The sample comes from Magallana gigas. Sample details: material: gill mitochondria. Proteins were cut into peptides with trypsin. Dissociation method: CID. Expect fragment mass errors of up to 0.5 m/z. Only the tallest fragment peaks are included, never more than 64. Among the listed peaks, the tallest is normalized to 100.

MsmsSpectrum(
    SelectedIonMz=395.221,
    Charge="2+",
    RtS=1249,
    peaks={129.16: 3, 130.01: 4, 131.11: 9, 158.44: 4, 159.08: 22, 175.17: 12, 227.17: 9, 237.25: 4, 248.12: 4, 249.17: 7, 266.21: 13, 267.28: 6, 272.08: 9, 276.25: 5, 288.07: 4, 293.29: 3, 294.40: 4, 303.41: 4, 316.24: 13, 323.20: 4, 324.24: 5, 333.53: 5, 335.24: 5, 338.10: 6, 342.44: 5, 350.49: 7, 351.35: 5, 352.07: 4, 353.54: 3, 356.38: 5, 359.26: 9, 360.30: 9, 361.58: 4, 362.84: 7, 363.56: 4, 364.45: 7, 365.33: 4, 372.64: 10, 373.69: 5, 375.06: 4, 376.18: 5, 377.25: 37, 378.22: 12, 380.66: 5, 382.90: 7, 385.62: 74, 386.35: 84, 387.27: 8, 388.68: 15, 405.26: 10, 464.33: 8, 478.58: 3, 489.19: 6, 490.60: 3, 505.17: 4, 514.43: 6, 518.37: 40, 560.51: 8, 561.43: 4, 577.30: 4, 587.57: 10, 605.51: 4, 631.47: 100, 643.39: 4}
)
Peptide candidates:
  ASLIEEK, probability 75%
  SALLEEK, probability 5%
  SAILEEK, probability 5%
Observed mass: 788.427 Da
Interpreted peaks under the best match:
* 131.11 = a2+
* 159.08 = b2+
* 272.08 = b3+
* 276.25 = y2+
* 316.24 = y5++
* 386.35 = precursor-H2O++
* 405.26 = y3+
* 514.43 = b5+
* 518.37 = y4+
* 631.47 = y5+
* 643.39 = b6+